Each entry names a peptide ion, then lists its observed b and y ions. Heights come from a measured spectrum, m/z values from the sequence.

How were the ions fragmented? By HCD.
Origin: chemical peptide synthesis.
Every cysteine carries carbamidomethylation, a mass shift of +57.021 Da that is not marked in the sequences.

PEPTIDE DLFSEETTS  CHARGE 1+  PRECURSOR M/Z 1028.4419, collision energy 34
207.098:11 = y2
229.118:100 = b2
308.145:6 = y3
376.187:62 = b3
437.188:3 = y4
463.219:22 = b4
566.230:2 = y5
592.261:10 = b5
721.304:8 = b6
822.352:3 = b7

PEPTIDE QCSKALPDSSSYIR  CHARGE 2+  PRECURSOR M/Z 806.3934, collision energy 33
175.119:6 = y1
289.096:9 = b2
376.129:3 = b3
504.223:2 = b4
538.298:2 = y4
575.261:4 = b5
618.833:2 = y11(2+)
625.330:3 = y5
662.349:2 = y12(2+)
688.345:6 = b6
712.362:23 = y6
742.364:3 = y13(2+)
827.389:3 = y7
924.442:100 = y8
1037.526:27 = y9
1108.563:33 = y10
1236.658:6 = y11
1323.690:14 = y12

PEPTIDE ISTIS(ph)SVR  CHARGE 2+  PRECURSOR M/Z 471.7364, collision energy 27
175.119:36 = y1
201.123:58 = b2
274.187:30 = y2
302.171:5 = b3
321.155:5 = y5(2+)
371.678:9 = y6(2+)
528.218:47 = y4
641.302:35 = y5
742.349:76 = y6
829.382:100 = y7

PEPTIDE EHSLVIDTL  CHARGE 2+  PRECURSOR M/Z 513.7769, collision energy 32
132.102:61 = y1
233.150:65 = y2
267.109:57 = b2
354.141:32 = b3
467.225:45 = b4
566.293:100 = b5
679.377:28 = b6
794.404:44 = b7
895.452:9 = b8

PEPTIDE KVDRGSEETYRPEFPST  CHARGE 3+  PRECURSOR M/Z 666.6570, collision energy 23
120.066:20 = y1
304.150:42 = y3
451.219:7 = y4
501.746:3 = b9(2+)
583.278:1 = b10(2+)
661.328:38 = b11(2+)
677.314:3 = y6
774.376:14 = b13(2+)
847.910:100 = b14(2+)
935.434:4 = y16(2+)
939.953:19 = b16(2+)

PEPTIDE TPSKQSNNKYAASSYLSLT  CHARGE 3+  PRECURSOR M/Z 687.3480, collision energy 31
120.066:58 = y1
199.108:19 = b2
233.150:55 = y2
286.140:6 = b3
320.182:9 = y3
414.235:13 = b4
429.209:1 = b8(2+)
433.266:3 = y4
493.257:11 = b9(2+)
542.293:11 = b5
574.788:13 = b10(2+)
610.307:30 = b11(2+)
629.325:7 = b6
645.826:21 = b12(2+)
659.338:1 = y12(2+)
689.341:26 = b13(2+)
716.359:6 = y13(2+)
732.857:88 = b14(2+)
743.368:10 = b7
814.389:100 = b15(2+)
823.905:3 = y15(2+)
857.411:20 = b8
870.931:34 = b16(2+)
887.952:4 = y16(2+)
914.447:47 = b17(2+)
985.506:6 = b9
1148.569:5 = b10
1219.607:5 = b11
1290.644:5 = b12
1377.676:4 = b13

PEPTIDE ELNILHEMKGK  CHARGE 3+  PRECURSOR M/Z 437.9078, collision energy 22
147.113:1 = y1
204.134:3 = y2
232.138:4 = y4(2+)
243.134:3 = b2
365.189:25 = y6(2+)
421.731:100 = y7(2+)
478.273:43 = y8(2+)
535.295:95 = y9(2+)
583.305:4 = b10(2+)
591.837:7 = y10(2+)
592.312:8 = y5
729.371:5 = y6
842.455:4 = y7

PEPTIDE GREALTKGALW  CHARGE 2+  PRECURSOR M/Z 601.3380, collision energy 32
205.097:100 = y1
318.181:45 = y2
343.172:3 = b3
378.722:7 = b7(2+)
389.218:3 = y3
407.233:24 = b8(2+)
414.210:7 = b4
442.751:66 = b9(2+)
499.293:66 = b10(2+)
527.294:38 = b5
574.335:7 = y5
628.341:55 = b6
756.436:62 = b7
813.458:17 = b8
884.495:55 = b9
997.579:14 = b10

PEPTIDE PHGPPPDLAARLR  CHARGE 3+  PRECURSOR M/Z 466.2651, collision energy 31
175.119:7 = y1
235.119:41 = b2
292.140:4 = b3
350.235:38 = y6(2+)
456.275:4 = y8(2+)
504.801:19 = y9(2+)
553.327:43 = y10(2+)
581.838:100 = y11(2+)
650.368:12 = y12(2+)
698.326:2 = b7
699.462:5 = y6
911.542:6 = y8
1008.595:6 = y9

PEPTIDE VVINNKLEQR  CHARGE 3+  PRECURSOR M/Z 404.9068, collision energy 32
175.119:38 = y1
199.144:35 = b2
303.178:55 = y2
312.228:2 = b3
337.203:4 = y5(2+)
394.225:19 = y6(2+)
432.220:81 = y3
451.246:16 = y7(2+)
455.771:3 = b8(2+)
507.788:6 = y8(2+)
545.304:100 = y4
673.399:6 = y5
787.442:48 = y6
901.485:77 = y7
1014.569:4 = y8

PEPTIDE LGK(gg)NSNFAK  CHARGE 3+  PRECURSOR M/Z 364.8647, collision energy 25
147.113:56 = y1
171.113:18 = b2
183.113:9 = y3(2+)
218.150:57 = y2
283.650:7 = y5(2+)
365.218:100 = y3
413.251:13 = b3
438.222:6 = b7(2+)
461.741:83 = y7(2+)
479.261:49 = y4
527.294:5 = b4
566.293:51 = y5
614.326:13 = b5
680.336:93 = y6
922.474:11 = y7

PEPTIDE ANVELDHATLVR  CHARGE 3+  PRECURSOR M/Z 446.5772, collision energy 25
175.119:5 = y1
186.087:43 = b2
274.187:2 = y2
285.156:4 = b3
348.711:19 = y6(2+)
387.271:3 = y3
406.225:19 = y7(2+)
462.767:76 = y8(2+)
488.319:10 = y4
527.282:74 = b5
559.356:14 = y5
576.822:100 = y10(2+)
582.306:2 = b11(2+)
633.844:22 = y11(2+)
696.415:7 = y6
811.442:6 = y7
924.526:4 = y8
1053.569:2 = y9